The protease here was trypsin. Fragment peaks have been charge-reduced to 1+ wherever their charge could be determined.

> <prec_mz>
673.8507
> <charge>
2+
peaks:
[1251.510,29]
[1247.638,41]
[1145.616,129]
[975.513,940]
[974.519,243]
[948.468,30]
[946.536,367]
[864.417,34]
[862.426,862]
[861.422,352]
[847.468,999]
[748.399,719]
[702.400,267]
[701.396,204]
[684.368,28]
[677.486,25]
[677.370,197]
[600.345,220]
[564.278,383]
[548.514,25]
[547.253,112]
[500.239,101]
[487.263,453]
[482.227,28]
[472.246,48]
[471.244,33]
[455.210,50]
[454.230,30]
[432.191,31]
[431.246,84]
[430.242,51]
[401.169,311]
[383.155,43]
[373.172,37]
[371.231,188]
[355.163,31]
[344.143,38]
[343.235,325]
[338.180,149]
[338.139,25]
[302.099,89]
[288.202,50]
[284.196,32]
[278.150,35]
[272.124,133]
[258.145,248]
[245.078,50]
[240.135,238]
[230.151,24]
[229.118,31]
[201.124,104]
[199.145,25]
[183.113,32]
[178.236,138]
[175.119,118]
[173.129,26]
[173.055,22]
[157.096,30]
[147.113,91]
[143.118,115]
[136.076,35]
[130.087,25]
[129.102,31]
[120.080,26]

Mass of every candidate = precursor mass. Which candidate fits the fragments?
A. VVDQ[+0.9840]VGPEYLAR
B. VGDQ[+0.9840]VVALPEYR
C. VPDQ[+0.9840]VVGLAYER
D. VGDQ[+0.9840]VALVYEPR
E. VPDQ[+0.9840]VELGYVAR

Answer: B
How many b and y ions match? 4 for A, 12 for B, 2 for C, 10 for D and 2 for E.

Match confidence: confident
Peak assignments: 847.468 (y7), 748.399 (y6), 564.278 (y4), 946.536 (y8), 401.169 (b4), 677.370 (y5), 338.180 (y2), 272.124 (b3), 175.119 (y1), 547.253 (y4-NH3), 500.239 (b5), 302.099 (int. GDQ[+0.9840]), 383.155 (b4-H2O), 1247.638 (y11), 344.143 (int. DQ[+0.9840]V), 373.172 (a4), 136.076 (Y immonium), 284.196 (int. VAL), 129.102 (a2), 157.096 (b2), 482.227 (b5-H2O)